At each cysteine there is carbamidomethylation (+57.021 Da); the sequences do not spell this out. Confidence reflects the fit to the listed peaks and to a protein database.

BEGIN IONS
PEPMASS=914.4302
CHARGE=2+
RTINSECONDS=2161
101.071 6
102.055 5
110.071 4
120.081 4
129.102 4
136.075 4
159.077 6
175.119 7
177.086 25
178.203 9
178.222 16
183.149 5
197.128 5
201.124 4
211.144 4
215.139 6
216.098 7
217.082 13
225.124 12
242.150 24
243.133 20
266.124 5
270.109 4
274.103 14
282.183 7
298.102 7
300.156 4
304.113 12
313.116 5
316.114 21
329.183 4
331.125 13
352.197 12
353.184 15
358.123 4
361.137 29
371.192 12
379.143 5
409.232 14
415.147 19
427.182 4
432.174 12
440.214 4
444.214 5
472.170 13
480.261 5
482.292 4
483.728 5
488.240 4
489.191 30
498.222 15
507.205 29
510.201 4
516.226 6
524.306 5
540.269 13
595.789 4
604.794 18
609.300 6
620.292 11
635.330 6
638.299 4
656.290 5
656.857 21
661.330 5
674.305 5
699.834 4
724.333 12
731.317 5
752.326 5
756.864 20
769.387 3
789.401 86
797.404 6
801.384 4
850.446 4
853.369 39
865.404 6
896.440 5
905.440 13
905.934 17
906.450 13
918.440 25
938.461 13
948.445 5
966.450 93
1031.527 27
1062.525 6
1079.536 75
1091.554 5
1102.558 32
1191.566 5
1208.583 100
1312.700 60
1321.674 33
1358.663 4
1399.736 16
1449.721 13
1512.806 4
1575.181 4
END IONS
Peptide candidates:
1. TIHQEDELIEIQSDTG, probability 90%
Mods: none
Elemental formula: C76H122N20O32
Share of listed intensity explained: 60%
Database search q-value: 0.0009
Measured neutral mass: 1826.846 Da
Fragment matches: imm Q (101.07), imm E (102.06), imm H (110.07), y2-H2O (159.08), y2 (177.09), b2-H2O (197.13), b2 (215.14), int QS (216.10), int DT (217.08), int EL-H2O (225.12), int IQ (242.15), int EL (243.13), int HQ (266.12), y3-H2O (274.10), int SDT (304.11), int QSD-H2O (313.12), int IQS (329.18), int QSD (331.13), b3 (352.20), int EIQ-H2O (353.18), y4-H2O (361.14), int EIQ (371.19), y4 (379.14), int QSDT (432.17), int IQSD (444.21), b4 (480.26), b8 2+ (483.73), y5-H2O (489.19), y5 (507.21), int HQED (510.20), b9 2+ (540.27), b10-H2O 2+ (595.79), b10 2+ (604.79), b5 (609.30), y6 (620.29), b11 2+ (661.33), b6 (724.33), y7-H2O (731.32), b7 (853.37), prec-H2O 2+ (905.44), prec-NH3 2+ (905.93), prec-NH3 2+ iso1 (906.45), a8 (938.46), b8-H2O (948.45), b8 (966.45), b9-NH3 (1062.53), b9 (1079.54), b10-NH3 (1191.57), b10 (1208.58), b11 (1321.67), b12 (1449.72)

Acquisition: Sample conditions: run type: standard; material: synthetic tryptic peptide pool. The spectra come from Orbitrap Fusion ETD, and fragmentation was by HCD. Origin: chemical peptide synthesis.